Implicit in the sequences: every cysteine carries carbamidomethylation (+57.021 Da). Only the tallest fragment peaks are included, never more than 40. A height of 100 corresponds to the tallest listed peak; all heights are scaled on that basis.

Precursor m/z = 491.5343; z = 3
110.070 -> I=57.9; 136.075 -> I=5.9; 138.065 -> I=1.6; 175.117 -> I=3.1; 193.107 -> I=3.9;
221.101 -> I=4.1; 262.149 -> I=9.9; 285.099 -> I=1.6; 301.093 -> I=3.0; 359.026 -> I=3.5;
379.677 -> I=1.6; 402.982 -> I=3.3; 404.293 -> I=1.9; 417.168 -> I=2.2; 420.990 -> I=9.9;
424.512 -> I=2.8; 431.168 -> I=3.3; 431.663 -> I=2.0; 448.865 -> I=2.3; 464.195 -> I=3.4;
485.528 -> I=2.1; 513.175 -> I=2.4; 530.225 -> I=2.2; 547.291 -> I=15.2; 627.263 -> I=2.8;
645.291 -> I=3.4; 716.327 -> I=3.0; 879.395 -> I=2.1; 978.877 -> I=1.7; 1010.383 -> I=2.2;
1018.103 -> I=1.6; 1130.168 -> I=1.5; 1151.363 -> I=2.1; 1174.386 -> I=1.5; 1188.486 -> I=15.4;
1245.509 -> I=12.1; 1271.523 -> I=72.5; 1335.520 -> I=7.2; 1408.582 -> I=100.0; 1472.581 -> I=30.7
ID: HM[Oxidation]EM[Dioxidation]YADRESR
Reliability: strong, 90%
Molecular formula: C57H89N19O23S2
Error: -0.6 ppm
Explained intensity: 58%
Cleavages seen: 6 of 10
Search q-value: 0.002
Species: Homo sapiens
Interpreted peaks:
1271.52 y10-CH4SO+
110.07 imm. H
1472.58 precursor+
1188.49 y9+
547.29 y4+
262.15 y2+
1335.52 y10+
136.08 imm. Y
221.10 b2-CH4SO+
645.29 y5-NH3+
175.12 y1+
716.33 y6-NH3+
513.18 b4-CH4SO+
530.23 y8++
879.40 y7-NH3+
485.53 precursor-H2O+++
285.10 b2+

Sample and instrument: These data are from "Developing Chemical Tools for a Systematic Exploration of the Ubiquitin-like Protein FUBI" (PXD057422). Organism of origin: Homo sapiens. Sample details: strain: HEK293T; material: cell lysate pulldown; extract: neutravidin affinity pulldown. The digesting enzyme was trypsin. Acquisition was done on Orbitrap Exploris 480. Note that fragments of known charge are reported as if singly charged.